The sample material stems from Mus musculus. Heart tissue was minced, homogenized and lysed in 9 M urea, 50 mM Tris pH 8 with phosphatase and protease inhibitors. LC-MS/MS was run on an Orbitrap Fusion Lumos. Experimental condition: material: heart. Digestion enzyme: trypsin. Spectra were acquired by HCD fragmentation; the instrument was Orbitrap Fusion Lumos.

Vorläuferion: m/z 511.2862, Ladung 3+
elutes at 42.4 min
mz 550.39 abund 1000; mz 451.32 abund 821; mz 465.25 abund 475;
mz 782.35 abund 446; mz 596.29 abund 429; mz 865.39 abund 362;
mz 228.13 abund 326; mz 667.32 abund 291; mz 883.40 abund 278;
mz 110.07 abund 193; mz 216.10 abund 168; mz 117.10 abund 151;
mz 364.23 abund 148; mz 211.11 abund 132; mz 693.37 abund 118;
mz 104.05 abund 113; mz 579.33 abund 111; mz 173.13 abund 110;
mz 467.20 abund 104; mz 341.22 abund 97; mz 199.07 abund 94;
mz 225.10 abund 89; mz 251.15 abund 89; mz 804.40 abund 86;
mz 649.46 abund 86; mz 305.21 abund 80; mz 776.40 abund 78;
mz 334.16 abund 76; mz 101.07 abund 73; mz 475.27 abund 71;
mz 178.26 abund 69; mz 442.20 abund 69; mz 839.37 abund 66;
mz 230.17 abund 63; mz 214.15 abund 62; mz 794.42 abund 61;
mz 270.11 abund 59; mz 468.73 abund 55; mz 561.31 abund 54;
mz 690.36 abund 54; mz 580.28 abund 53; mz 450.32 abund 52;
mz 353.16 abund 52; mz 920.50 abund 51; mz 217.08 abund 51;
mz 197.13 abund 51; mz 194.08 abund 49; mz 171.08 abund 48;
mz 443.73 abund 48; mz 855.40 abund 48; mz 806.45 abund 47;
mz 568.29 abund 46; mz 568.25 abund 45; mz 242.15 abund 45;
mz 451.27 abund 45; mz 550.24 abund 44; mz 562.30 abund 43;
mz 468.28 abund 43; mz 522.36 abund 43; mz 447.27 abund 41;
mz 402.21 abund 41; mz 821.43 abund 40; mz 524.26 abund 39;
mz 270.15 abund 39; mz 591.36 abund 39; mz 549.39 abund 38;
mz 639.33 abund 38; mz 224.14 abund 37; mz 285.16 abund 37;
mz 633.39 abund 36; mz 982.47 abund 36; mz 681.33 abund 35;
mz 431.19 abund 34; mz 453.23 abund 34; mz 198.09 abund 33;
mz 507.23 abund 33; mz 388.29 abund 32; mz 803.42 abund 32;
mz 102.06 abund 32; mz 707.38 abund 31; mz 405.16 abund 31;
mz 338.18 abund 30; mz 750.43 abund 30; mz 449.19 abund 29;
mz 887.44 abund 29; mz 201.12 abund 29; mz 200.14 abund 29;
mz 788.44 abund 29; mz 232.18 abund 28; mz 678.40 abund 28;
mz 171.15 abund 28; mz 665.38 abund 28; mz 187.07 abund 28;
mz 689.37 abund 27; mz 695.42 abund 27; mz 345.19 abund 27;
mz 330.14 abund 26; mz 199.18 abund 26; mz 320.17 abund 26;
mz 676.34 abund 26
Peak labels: 104.05 is imm M, 173.13 is int. TV-CO, 187.07 is int. AD, 199.07 is int. DT-H2O, 201.12 is int. TV, 217.08 is int. DT, 305.21 is cleaved tag, 451.32 is y1, 465.25 is b1, 550.39 is y2, 568.29 is a2, 596.29 is b2, 639.33 is a3, 649.46 is y3, 667.32 is b3, 782.35 is b4, 855.40 is a5, 865.39 is b5-H2O, 883.40 is b5, 982.47 is b6
Best hit: (tmtpro)-C(cam)MADTVVK(tmtpro)
Confidence: high, 99%
Alternatives: none
Chemical formula: C53[13C]14H116N12[15N]4O19S2 | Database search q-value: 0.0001 | Protein: MICOS complex subunit Mic10 (Micos10, Q7TNS2) | Residues: 13-20 | Protein's organism: Mus musculus | Neutral mass: 1530.837 Da | Residues the ladder does not order: none